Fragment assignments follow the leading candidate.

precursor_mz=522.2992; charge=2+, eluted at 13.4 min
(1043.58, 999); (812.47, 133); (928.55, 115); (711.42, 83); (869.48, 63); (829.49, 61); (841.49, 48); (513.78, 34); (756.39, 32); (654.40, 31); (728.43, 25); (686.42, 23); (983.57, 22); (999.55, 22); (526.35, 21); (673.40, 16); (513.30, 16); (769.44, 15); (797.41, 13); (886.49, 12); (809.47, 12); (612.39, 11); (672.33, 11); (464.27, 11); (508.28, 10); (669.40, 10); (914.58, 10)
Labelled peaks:
728.43 y6
829.49 y7
928.55 y8
756.39 b7
869.48 b8
526.35 y4-17
654.40 y5-17
711.42 y6-17
812.47 y7-17
841.49 a8
513.30 precursor-18(2+)
513.78 precursor-17(2+)
1043.58 precursor
Candidates: {"DVTGQVRLR": "very strong"}
PTMs: none | Chemical formula: C43H78N16O14 | Precursor error: -4.3 ppm | Matched intensity: 89% | Bond coverage: 5 of 8 | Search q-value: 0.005 | Observed mass: 1042.584 Da | Order not shown by the fragments: G4-R7

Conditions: Organism: Homo sapiens. Conditions of this sample: material: pleural effusion cells; clinical group: epithelioid malignant pleural mesothelioma; extract: HLA class I peptides (W6/32 immunoprecipitation). Protease treatment was omitted before the peptides were measured. What were the spectra measured on? Bruker Daltonics timsTOF series.